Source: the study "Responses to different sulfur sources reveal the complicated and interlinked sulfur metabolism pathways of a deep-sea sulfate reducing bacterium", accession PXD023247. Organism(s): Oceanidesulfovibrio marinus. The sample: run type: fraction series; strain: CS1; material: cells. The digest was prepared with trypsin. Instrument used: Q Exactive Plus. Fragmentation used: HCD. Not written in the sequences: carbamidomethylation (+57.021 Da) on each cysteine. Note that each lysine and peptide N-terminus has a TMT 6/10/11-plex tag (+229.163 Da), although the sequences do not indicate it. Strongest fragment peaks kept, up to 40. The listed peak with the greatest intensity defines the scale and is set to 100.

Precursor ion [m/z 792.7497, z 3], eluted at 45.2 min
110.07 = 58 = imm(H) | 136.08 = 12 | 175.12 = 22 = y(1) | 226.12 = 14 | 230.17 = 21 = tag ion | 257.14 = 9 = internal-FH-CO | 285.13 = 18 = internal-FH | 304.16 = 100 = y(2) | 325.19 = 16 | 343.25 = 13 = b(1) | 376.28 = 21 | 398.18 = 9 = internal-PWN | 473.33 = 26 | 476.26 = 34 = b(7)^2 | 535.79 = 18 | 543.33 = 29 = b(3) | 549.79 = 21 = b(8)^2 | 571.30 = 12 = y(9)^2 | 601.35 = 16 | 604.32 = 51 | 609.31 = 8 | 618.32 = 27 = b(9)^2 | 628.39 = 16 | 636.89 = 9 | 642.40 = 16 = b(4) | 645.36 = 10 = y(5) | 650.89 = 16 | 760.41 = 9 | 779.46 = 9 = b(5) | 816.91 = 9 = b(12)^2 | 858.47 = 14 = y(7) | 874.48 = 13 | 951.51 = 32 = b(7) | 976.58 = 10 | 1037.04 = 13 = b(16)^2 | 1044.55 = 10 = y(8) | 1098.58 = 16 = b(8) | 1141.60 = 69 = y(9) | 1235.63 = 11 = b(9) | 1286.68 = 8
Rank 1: LAEVHGDFHPWNVLIDER, probability 0.99
Elemental formula: C106[13C]4H163N28[15N]O30
Precursor error: +2.0 ppm
Matched intensity: 69%
Bond coverage: 13 of 17
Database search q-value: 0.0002
Neutral mass: 2375.227 Da